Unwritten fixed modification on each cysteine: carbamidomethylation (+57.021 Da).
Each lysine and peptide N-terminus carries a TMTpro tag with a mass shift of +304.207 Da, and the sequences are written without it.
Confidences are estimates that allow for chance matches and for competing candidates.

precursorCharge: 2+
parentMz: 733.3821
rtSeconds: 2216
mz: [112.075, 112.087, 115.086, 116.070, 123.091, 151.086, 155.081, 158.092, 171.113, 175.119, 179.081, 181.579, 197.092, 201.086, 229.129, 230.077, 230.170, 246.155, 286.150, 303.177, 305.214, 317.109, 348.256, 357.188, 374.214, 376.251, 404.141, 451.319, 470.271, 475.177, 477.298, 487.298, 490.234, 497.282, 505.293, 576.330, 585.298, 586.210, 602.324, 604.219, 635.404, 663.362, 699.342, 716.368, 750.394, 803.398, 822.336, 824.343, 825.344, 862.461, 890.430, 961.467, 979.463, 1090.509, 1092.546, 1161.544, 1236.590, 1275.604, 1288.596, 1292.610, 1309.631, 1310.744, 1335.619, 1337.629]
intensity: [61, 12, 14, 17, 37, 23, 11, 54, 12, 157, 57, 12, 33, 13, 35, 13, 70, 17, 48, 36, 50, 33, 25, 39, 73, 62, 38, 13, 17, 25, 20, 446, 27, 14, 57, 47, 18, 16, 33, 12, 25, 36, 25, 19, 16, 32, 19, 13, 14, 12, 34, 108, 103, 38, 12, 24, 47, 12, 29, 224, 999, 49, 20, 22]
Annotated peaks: 175.119 -> y1 +R | 246.155 -> y2 +A | 303.177 -> y3 +G | 374.214 -> y4 +A | 487.298 -> y5 +I | 602.324 -> y6 +D | 716.368 -> y7 +N | 803.398 -> y8 +S | 890.430 -> y9 +S | 961.467 -> y10 +A | 1090.509 -> y11 +E | 376.251 -> b1 +A | 505.293 -> b2 +E | 576.330 -> b3 +A | 663.362 -> b4 +S | 750.394 -> b5 +S | 979.463 -> b7 +ND | 1092.546 -> b8 +I | 158.092 -> y1-NH3 | 229.129 -> y2-NH3 | 286.150 -> y3-NH3 | 357.188 -> y4-NH3 | 470.271 -> y5-NH3 | 585.298 -> y6-NH3 | 699.342 -> y7-NH3 | 348.256 -> a1 | 477.298 -> a2 | 201.086 -> int(EA) | 230.077 -> int(ND) | 317.109 -> int(SND) | 404.141 -> int(SSND) | 112.087 -> imm. R-NH3 | 305.214 -> tag ion
Peptide candidates:
1. AEASSNDIAGAR (0.99)
Modifications: only the fixed ones; Molecular formula: C53[13C]7H101N17[15N]2O23; Precursor error: +0.2 ppm; Precursor neutral mass: 1464.750 Da; Residues whose order the peaks leave open: none

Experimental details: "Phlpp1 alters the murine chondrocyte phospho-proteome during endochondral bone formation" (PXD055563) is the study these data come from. Taxonomy: Mus musculus. Recorded for this sample: material: chondrocytes; extract: total protein (unenriched); fraction: 11. Enzymatic digestion was performed using trypsin. The instrument used was Orbitrap Fusion Lumos.